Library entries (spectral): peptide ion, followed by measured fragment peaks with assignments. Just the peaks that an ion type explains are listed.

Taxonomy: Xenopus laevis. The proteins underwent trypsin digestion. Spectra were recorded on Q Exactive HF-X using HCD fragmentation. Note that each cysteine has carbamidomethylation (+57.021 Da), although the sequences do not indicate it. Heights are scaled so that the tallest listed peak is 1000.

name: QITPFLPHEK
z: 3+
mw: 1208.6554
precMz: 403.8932
mz,norm. int.,ion
867.4730,43,y7
770.4199,242,y6
623.3517,183,y5
605.3398,36,y5-H2O
592.3224,25,internal PFLPH
587.3197,34,b5
569.3083,281,b5-H2O
510.2672,1000,y4
492.2570,87,y4-H2O
484.7640,20,y8^2+
477.2456,26,internal LPHE
459.2593,21,internal ITPF
455.2657,23,internal PFLP
434.2401,196,y7^2+
423.2249,29,b4-NH3
422.2393,26,b4-H2O
413.2149,366,y3
395.2042,31,y3-H2O
364.1613,169,internal PHE
358.2115,47,internal PFL
348.2025,29,internal LPH
346.1763,67,internal TPF
343.1982,78,b3
328.1656,14,internal TPF-H2O
326.1709,144,b3-NH3
325.1873,264,b3-H2O
312.1790,23,y5^2+
289.8286,67,y7^3+
276.1556,156,y2
267.1090,135,internal HE
261.1606,16,internal FL
258.1454,128,y2-H2O
255.6371,204,y4^2+
249.0983,28,internal HE-H2O
245.1287,257,internal PF
242.1500,73,b2
239.1135,20,internal HE-CO
235.1191,662,internal PH
233.1650,51,internal FL-CO
225.1230,62,b2-NH3
224.1395,95,b2-H2O
217.1337,304,internal PF-CO
215.1388,30,internal IT
214.1551,155,a2
207.1240,75,internal PH-CO
207.1118,23,y3^2+
199.1077,56,internal TP
197.1287,339,internal IT-H2O
187.1443,20,internal IT-CO
171.1129,79,internal TP-CO
147.1127,56,y1
130.0863,40,y1-NH3
129.1024,43,y1-H2O
120.0811,417,immonium F
110.0716,77,immonium H
102.0553,33,immonium E
101.0714,89,a1
Match confidence: 99%

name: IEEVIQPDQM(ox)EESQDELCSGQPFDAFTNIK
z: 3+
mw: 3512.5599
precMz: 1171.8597
mz,norm. int.,ion
1597.7682,110,y14
1484.6829,389,y13
1467.6499,90,y13-NH3
1401.5897,107,y24^2+
1324.6520,347,y12
1237.6149,229,y11
1180.6036,84,y10
1035.5201,119,y9-NH3
955.4891,72,y8
808.4139,297,y7
746.2635,263,internal PDQM(ox)EE
712.3835,373,b6
695.3601,71,b6-NH3
693.3918,337,y6
622.3552,282,y5
617.2215,115,internal PDQM(ox)E
584.3267,451,b5
578.2567,130,internal PFDAF
556.3323,135,a5
526.7730,217,y9^2+
488.1810,118,internal PDQM(ox)
475.2856,413,y4
471.2432,1000,b4
470.2613,71,internal EVIQ
453.2352,93,b4-H2O
443.2492,278,a4
434.2005,90,internal AFTN
433.1491,192,internal CSGQ
431.1913,97,internal PFDA
374.2385,305,y3
372.1754,936,b3
360.1533,114,internal PFD
358.1599,388,internal EEV
342.2020,109,internal EVI
341.1447,99,internal QPD
340.1491,76,internal EEV-H2O
260.1971,123,y2
259.0916,175,internal EE
248.0692,102,internal CS
243.1336,448,b2
242.1494,92,internal IQ
229.1181,85,internal EV
216.0981,139,internal SQ
215.1387,92,a2
213.1595,90,internal VI
147.1125,169,y1
129.1021,153,y1-H2O
101.0709,102,immonium Q
Match confidence: 99%

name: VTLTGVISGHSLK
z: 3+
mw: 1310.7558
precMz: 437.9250
mz,norm. int.,ion
998.5615,379,y10
947.5309,43,b10-H2O
897.5125,412,y9
879.5046,62,y9-H2O
840.4955,91,y8
741.4243,791,y7
723.4154,85,y7-H2O
628.3406,1000,y6
610.3289,103,y6-H2O
541.3105,229,y5
523.2953,47,y5-H2O
499.7829,104,y10^2+
490.7753,44,y10-H2O^2+
484.2867,116,y4
454.2655,53,b5-H2O
449.2601,86,y9^2+
395.2043,54,internal ISGH
371.2117,79,y7^2+
369.1505,87,internal SGHS
347.2279,112,y3
316.1855,65,internal TLT
282.1190,86,internal SGH
272.1603,40,internal LTG
270.1806,58,internal GVI
260.1969,61,y2
258.1446,260,internal TGV
254.1497,169,internal LTG-H2O
240.1348,63,internal TGV-H2O
225.0984,80,internal HS
215.1387,379,internal TL
201.1233,454,b2
197.1284,120,internal TL-H2O
195.0871,39,internal GH
187.1439,904,internal TL-CO
183.1130,188,b2-H2O
173.1284,750,a2
159.0762,127,internal TG
157.0969,42,internal GV
147.1128,223,y1
130.0861,101,y1-NH3
129.1022,593,y1-H2O
110.0716,205,immonium H
Match confidence: 99%

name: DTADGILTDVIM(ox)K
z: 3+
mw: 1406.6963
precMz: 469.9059
mz,norm. int.,ion
835.4611,283,y7
722.3726,496,y6
658.3774,374,y6-CH4SO
621.3272,339,y5
557.3241,307,y5-CH4SO
506.2997,361,y4
460.1651,509,b5
442.3007,273,y4-CH4SO
407.2309,407,y3
316.1495,212,internal TDV
294.1465,417,y2
270.1082,265,b3-H2O
217.0817,585,b2
199.0702,258,b2-H2O
189.0870,729,a2
147.1121,360,y1
129.1022,1000,y1-H2O
Match confidence: 99%

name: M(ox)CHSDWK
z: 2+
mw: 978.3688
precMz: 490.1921
mz,norm. int.,ion
833.2701,35,b6
832.3438,69,y6
805.2775,57,a6
769.2719,38,b6-CH4SO
672.3102,292,y5
654.3020,34,y5-H2O
647.1923,419,b5
629.1793,90,b5-H2O
583.1935,306,b5-CH4SO
535.2512,186,y4
532.1647,66,b4
526.2034,56,internal HSDW
517.2415,31,y4-H2O
500.1564,96,internal CHSD
468.1674,37,b4-CH4SO
458.1922,118,precursor-CH4SO^2+
448.2210,59,y3
445.1330,123,b3
427.1238,27,b3-H2O
416.6757,59,y6^2+
381.1330,101,b3-CH4SO
340.1255,340,internal HSD
336.6598,59,y5^2+
333.1924,1000,y2
327.6549,28,y5-H2O^2+
322.1154,68,internal HSD-H2O
316.1660,270,y2-NH3
315.1824,59,y2-H2O
308.0740,57,b2
298.0977,52,internal CH
244.0751,83,b2-CH4SO
225.0988,76,internal HS
159.0919,383,immonium W
147.1130,537,y1
133.0434,44,immonium C(cam)
130.0865,417,y1-NH3
129.1025,610,y1-H2O
110.0716,319,immonium H
101.1078,31,immonium K
Match confidence: 99%